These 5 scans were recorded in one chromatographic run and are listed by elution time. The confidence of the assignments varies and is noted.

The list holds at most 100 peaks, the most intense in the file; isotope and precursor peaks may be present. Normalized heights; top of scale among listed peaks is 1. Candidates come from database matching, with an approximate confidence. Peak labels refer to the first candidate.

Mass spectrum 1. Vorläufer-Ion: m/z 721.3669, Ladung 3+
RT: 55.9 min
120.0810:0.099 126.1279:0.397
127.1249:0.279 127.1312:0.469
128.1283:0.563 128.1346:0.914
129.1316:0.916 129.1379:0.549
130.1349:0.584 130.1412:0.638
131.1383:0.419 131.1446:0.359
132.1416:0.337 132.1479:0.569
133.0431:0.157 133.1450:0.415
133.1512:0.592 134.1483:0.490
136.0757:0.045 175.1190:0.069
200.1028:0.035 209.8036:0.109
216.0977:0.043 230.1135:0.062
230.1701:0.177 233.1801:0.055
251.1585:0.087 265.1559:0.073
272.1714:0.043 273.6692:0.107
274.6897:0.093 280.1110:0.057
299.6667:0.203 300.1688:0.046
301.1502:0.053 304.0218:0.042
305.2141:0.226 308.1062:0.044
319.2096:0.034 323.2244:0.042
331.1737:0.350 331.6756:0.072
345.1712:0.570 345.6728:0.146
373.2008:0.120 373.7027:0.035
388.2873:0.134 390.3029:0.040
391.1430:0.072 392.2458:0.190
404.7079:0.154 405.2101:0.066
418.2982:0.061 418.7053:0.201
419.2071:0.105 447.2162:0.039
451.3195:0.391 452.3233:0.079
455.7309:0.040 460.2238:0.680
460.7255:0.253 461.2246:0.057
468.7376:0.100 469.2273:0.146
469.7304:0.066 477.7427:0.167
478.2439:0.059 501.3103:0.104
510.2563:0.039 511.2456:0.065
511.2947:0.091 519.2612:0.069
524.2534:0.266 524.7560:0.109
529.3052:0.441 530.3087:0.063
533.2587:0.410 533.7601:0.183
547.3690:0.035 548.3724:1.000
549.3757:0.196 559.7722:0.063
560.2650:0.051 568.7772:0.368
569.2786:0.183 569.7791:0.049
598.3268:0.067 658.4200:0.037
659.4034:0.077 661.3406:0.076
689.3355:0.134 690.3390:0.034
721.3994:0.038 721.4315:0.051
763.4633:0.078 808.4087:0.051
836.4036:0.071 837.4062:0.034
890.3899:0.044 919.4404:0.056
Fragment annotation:
- y1 +K[TMTpro], 451.3195
- y2 +P, 548.3724
- y2^2, 274.6897
- y4 +SQ, 763.4633
- b1 +[TMTpro]-S, 392.2458
- b2 +H, 529.3052
- b2^2, 265.1559
- b3 +C[Carbamidomethyl], 689.3355
- b3^2, 345.1712
- b4 +F, 836.4036
- b4^2, 418.7053
- b5^2 +T, 469.2273
- b6^2 +Q, 533.2587
- b7^2 +A, 568.7772
- y3-H2O, 658.4200
- y3-NH3, 659.4034
- b2-H2O, 511.2947
- b5-H2O, 919.4404
- b5-H2O^2, 460.2238
- b6-H2O^2, 524.2534
- b7-H2O^2, 559.7722
- b7-NH3^2, 560.2650
- a2, 501.3103
- a3, 661.3406
- a4, 808.4087
- internal-QA, 200.1028
- internal-SQ, 216.0977
- internal-TQ, 230.1135
- internal-C[Carbamidomethyl]F-CO, 280.1110
- internal-TQA, 301.1502
- internal-C[Carbamidomethyl]F, 308.1062
- F immonium, 120.0810
- C(cam) immonium, 133.0431
- tag ion, 305.2141
- tag reporter, 126.1279
- tag reporter, 127.1249
- tag reporter, 127.1312
- tag reporter, 128.1283
- tag reporter, 128.1346
- tag reporter, 129.1316
- tag reporter, 129.1379
- tag reporter, 130.1349
- tag reporter, 130.1412
- tag reporter, 131.1383
- tag reporter, 131.1446
- tag reporter, 132.1416
- tag reporter, 132.1479
- tag reporter, 133.1450
- tag reporter, 133.1512
- tag reporter, 134.1483
- b3^2 M+1, 345.6728
- b4^2 M+1, 419.2071
- y1 M+1, 452.3233
- b5-H2O^2 M+1, 460.7255
- b5-H2O^2 M+2, 461.2246
- b5^2 M+1, 469.7304
- b6-H2O^2 M+1, 524.7560
- b2 M+1, 530.3087
- b6^2 M+1, 533.7601
- y2 M+1, 549.3757
- b7^2 M+1, 569.2786
- b7^2 M+2, 569.7791
- b3 M+1, 690.3390
- b4 M+1, 837.4062
Rank 1: [TMTpro]-SHC[Carbamidomethyl]FTQAMMSQPK[TMTpro] at M+1 [99%]
Modifications: a TMTpro tag on the N-terminus, carbamidomethylation on C3 and a TMTpro tag on K13
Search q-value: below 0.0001
Protein: Phosphatidylethanolamine N-methyltransferase (Pemt, Q08388)

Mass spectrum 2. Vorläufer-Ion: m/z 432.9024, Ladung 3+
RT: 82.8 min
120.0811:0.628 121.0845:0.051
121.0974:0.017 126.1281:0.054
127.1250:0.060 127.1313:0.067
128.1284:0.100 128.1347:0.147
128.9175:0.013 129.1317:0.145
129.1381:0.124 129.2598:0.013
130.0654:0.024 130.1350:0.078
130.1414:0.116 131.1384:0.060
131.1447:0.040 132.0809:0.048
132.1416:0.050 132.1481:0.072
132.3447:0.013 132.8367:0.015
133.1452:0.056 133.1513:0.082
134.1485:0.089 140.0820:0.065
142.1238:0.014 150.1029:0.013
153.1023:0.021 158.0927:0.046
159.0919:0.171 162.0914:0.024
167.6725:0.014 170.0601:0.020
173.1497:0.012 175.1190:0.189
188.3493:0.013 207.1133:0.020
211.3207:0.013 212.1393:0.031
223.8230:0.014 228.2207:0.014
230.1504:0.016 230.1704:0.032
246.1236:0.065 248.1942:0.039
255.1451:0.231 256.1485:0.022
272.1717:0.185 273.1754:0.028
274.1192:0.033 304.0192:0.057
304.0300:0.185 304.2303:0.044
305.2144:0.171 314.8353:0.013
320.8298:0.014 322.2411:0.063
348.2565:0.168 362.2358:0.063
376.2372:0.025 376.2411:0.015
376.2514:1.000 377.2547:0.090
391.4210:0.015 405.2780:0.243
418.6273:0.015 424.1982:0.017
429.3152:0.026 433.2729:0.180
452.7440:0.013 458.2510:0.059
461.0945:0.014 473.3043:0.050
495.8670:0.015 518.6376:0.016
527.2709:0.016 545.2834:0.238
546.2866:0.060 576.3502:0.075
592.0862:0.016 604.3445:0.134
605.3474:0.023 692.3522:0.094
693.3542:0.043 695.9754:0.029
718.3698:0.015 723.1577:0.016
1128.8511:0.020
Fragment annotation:
- y1 +R, 175.1190
- y2 +P, 272.1717
- y3 +W, 458.2510
- y4 +S, 545.2834
- y5 +F, 692.3522
- b1 +[TMTpro]-A, 376.2514
- b2 +P, 473.3043
- b3 +M, 604.3445
- y1-NH3, 158.0927
- y2-NH3, 255.1451
- y4-H2O, 527.2709
- a1, 348.2565
- a3, 576.3502
- internal-SW-CO, 246.1236
- internal-SW, 274.1192
- F immonium, 120.0811
- W immonium, 159.0919
- tag ion, 305.2144
- tag reporter, 126.1281
- tag reporter, 127.1250
- tag reporter, 127.1313
- tag reporter, 128.1284
- tag reporter, 128.1347
- tag reporter, 129.1317
- tag reporter, 129.1381
- tag reporter, 130.1350
- tag reporter, 130.1414
- tag reporter, 131.1384
- tag reporter, 131.1447
- tag reporter, 132.1416
- tag reporter, 132.1481
- tag reporter, 133.1452
- tag reporter, 133.1513
- tag reporter, 134.1485
- F immonium M+1, 121.0845
- y2-NH3 M+1, 256.1485
- y2 M+1, 273.1754
- b1 M+1, 377.2547
- y4 M+1, 546.2866
- b3 M+1, 605.3474
- y5 M+1, 693.3542
Rank 1: [TMTpro]-APMFSWPR at M+1 [99%]
Modifications: a TMTpro tag on the N-terminus
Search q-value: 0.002
Protein: Carbamoyl-phosphate synthase [ammonia], mitochondrial (Cps1, P07756)

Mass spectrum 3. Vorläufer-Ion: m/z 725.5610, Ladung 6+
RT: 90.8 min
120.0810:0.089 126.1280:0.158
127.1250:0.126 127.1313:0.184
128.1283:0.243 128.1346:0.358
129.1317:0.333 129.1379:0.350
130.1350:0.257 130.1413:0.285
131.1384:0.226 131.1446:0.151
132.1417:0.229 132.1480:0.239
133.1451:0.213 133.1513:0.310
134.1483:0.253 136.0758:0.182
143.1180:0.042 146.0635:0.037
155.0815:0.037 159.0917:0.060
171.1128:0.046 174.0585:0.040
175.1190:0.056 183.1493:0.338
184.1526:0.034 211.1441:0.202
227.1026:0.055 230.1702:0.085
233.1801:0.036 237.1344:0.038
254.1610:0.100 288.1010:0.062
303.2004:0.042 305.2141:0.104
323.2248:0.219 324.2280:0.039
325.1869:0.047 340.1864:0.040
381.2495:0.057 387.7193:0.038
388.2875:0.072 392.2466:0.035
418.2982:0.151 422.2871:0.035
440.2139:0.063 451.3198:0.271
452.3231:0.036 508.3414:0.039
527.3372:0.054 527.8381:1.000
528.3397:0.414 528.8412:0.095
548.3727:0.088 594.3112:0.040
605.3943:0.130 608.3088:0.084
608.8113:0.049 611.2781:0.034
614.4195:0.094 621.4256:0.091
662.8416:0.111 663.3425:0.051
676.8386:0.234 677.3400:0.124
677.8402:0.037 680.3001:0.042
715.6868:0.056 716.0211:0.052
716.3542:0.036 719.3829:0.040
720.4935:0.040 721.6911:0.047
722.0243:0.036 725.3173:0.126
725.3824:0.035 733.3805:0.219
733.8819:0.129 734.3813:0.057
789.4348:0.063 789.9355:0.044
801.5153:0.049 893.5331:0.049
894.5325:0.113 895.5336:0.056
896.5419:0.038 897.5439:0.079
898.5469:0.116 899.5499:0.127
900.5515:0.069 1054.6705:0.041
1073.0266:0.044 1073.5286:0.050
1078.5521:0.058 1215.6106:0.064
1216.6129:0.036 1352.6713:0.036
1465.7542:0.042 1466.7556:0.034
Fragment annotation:
- y1 +K[TMTpro], 451.3198
- y2 +G, 508.3414
- y3 +P, 605.3943
- y3^2, 303.2004
- F immonium, 120.0810
- tag ion, 305.2141
- tag reporter, 126.1280
- tag reporter, 127.1250
- tag reporter, 127.1313
- tag reporter, 128.1283
- tag reporter, 128.1346
- tag reporter, 129.1317
- tag reporter, 129.1379
- tag reporter, 130.1350
- tag reporter, 130.1413
- tag reporter, 131.1384
- tag reporter, 131.1446
- tag reporter, 132.1417
- tag reporter, 132.1480
- tag reporter, 133.1451
- tag reporter, 133.1513
- tag reporter, 134.1483
- y1 M+1, 452.3231
Rank 1: [TMTpro]-GFK[TMTpro]N[Deamidated]FVVTFMVLMARDFATPTLQTSDQSPGK[TMTpro] at M+1 [30%] or [TMTpro]-GFK[TMTpro]NFVVTFMVLMARDFATPTLQ[Deamidated]TSDQSPGK[TMTpro] at M+1 [10%] or [TMTpro]-GFK[TMTpro]NFVVTFMVLMARDFATPTLQTSDQ[Deamidated]SPGK[TMTpro] at M+1 [5%]

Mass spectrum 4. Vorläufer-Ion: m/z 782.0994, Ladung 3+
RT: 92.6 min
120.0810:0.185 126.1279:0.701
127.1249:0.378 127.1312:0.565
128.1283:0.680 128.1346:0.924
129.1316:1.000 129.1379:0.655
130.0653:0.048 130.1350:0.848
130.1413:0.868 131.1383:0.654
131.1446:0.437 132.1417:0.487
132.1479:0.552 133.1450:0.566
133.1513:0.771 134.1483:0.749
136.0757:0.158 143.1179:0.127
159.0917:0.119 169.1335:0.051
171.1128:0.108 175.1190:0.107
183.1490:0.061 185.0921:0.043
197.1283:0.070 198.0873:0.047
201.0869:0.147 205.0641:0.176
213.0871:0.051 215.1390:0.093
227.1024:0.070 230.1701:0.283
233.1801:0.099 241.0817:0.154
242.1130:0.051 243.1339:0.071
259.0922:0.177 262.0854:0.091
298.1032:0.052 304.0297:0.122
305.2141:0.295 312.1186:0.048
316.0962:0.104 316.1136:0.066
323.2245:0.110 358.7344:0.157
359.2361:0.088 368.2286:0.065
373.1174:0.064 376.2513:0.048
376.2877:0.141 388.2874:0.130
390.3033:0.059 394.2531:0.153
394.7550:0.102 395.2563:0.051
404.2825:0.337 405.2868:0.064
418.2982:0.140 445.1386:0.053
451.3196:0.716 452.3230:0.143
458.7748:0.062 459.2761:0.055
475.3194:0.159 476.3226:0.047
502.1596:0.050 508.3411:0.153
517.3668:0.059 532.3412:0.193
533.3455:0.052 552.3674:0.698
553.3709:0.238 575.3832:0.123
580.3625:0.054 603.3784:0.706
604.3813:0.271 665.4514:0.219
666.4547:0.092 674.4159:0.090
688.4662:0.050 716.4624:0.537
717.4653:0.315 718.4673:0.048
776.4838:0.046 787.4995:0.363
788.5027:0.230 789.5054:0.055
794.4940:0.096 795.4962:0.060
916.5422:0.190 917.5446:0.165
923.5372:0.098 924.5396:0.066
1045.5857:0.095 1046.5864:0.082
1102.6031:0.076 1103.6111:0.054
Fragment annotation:
- y1 +K[TMTpro], 451.3196
- y2 +T, 552.3674
- y3 +I, 665.4514
- y4 +E, 794.4940
- y5 +E, 923.5372
- b1 +[TMTpro]-V, 404.2825
- b2 +A, 475.3194
- b3 +G, 532.3412
- b4 +A, 603.3784
- b5 +L, 716.4624
- b6 +A, 787.4995
- b7 +E, 916.5422
- b8 +E, 1045.5857
- b9 +G, 1102.6031
- y4-H2O, 776.4838
- a1, 376.2877
- a4, 575.3832
- a5, 688.4662
- internal-GL-CO, 143.1179
- internal-GL, 171.1128
- internal-IT-H2O, 197.1283
- internal-AE, 201.0869
- internal-GM[Oxidation], 205.0641
- internal-IT, 215.1390
- internal-EE-H2O, 241.0817
- internal-LE, 243.1339
- internal-EE, 259.0922
- internal-GM[Oxidation]G, 262.0854
- internal-EEG-H2O, 298.1032
- internal-EEG, 316.1136
- tag ion, 305.2141
- tag reporter, 126.1279
- tag reporter, 127.1249
- tag reporter, 127.1312
- tag reporter, 128.1283
- tag reporter, 128.1346
- tag reporter, 129.1316
- tag reporter, 129.1379
- tag reporter, 130.1350
- tag reporter, 130.1413
- tag reporter, 131.1383
- tag reporter, 131.1446
- tag reporter, 132.1417
- tag reporter, 132.1479
- tag reporter, 133.1450
- tag reporter, 133.1513
- tag reporter, 134.1483
- b1 M+1, 405.2868
- y1 M+1, 452.3230
- b2 M+1, 476.3226
- b3 M+1, 533.3455
- y2 M+1, 553.3709
- b4 M+1, 604.3813
- y3 M+1, 666.4547
- b5 M+1, 717.4653
- b5 M+2, 718.4673
- b6 M+1, 788.5027
- b6 M+2, 789.5054
- y4 M+1, 795.4962
- b7 M+1, 917.5446
- y5 M+1, 924.5396
- b8 M+1, 1046.5864
- b9 M+1, 1103.6111
Rank 1: [TMTpro]-VAGALAEEGM[Oxidation]GLEEITK[TMTpro] at M+2 [99%]
Modifications: a TMTpro tag on the N-terminus, oxidation on M10 and a TMTpro tag on K17
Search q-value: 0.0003
Protein: Triokinase/FMN cyclase (Tkfc, Q4KLZ6)

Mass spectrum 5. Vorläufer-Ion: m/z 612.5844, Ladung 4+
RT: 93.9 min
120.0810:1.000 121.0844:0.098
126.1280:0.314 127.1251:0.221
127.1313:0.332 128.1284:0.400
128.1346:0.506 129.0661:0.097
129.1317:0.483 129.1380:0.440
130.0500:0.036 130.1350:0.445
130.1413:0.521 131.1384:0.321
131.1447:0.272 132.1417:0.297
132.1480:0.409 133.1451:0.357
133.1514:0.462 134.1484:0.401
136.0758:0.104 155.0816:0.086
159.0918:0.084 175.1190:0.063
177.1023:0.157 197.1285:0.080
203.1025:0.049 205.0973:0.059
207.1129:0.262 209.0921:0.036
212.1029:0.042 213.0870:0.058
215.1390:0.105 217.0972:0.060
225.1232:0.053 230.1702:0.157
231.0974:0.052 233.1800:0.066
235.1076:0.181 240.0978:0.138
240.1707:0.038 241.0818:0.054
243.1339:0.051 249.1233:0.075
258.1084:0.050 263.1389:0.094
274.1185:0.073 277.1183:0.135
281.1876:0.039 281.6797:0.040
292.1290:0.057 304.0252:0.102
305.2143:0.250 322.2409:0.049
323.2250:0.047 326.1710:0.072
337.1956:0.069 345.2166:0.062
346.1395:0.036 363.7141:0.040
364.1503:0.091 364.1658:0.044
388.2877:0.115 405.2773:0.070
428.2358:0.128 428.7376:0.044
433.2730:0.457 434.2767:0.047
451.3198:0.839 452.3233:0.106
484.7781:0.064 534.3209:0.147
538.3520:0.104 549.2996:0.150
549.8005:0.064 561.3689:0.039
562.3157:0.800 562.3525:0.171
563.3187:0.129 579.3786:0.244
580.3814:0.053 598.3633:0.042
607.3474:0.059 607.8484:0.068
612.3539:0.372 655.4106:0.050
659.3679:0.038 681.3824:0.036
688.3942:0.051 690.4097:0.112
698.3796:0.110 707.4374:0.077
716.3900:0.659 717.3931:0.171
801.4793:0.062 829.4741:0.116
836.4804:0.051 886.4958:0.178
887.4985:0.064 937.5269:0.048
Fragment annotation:
- y1 +K[TMTpro], 451.3198
- y2 +Q, 579.3786
- y3 +Q, 707.4374
- y4 +E, 836.4804
- y5 +T, 937.5269
- b1 +[TMTpro]-Q, 433.2730
- b2 +E, 562.3157
- b3 +P, 659.3679
- b4 +G, 716.3900
- b5 +L, 829.4741
- b6 +G, 886.4958
- y2-H2O, 561.3689
- y2-NH3, 562.3525
- y2-NH3^2, 281.6797
- y3-NH3, 690.4097
- b4-H2O, 698.3796
- a1, 405.2773
- a2, 534.3209
- a4, 688.3942
- a5, 801.4793
- internal-PG, 155.0816
- internal-GF-CO, 177.1023
- internal-LT-H2O, 197.1285
- internal-TE-CO, 203.1025
- internal-GF, 205.0973
- internal-FS-CO, 207.1129
- internal-TE-H2O, 213.0870
- internal-LT, 215.1390
- internal-FS-H2O, 217.0972
- internal-EL-H2O, 225.1232
- internal-TE, 231.0974
- internal-FS, 235.1076
- internal-EQ-H2O, 240.0978
- internal-EL, 243.1339
- internal-FE-CO, 249.1233
- internal-EQ, 258.1084
- internal-GFS-H2O, 274.1185
- internal-FE, 277.1183
- internal-GFS, 292.1290
- internal-SFE-H2O, 346.1395
- internal-SFE, 364.1503
- F immonium, 120.0810
- tag ion, 305.2143
- tag reporter, 126.1280
- tag reporter, 127.1251
- tag reporter, 127.1313
- tag reporter, 128.1284
- tag reporter, 128.1346
- tag reporter, 129.1317
- tag reporter, 129.1380
- tag reporter, 130.1350
- tag reporter, 130.1413
- tag reporter, 131.1384
- tag reporter, 131.1447
- tag reporter, 132.1417
- tag reporter, 132.1480
- tag reporter, 133.1451
- tag reporter, 133.1514
- tag reporter, 134.1484
- F immonium M+1, 121.0844
- b1 M+1, 434.2767
- y1 M+1, 452.3233
- b2 M+1, 563.3187
- y2 M+1, 580.3814
- b4 M+1, 717.3931
- b6 M+1, 887.4985
Rank 1: [TMTpro]-QEPGLGFSFELTEQQK[TMTpro] at M+1 [99%]
Modifications: a TMTpro tag on the N-terminus and a TMTpro tag on K16
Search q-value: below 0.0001
Protein: Medium-chain specific acyl-CoA dehydrogenase, mitochondrial (Acadm, P08503)

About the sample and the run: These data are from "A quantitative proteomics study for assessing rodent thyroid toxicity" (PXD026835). Sample organism: Rattus norvegicus. Experimental condition: strain: Wistar (RjHan:WI), male; material: liver; fraction: 2. Proteins were cut into peptides with trypsin. These are HCD spectra acquired on Q Exactive HF.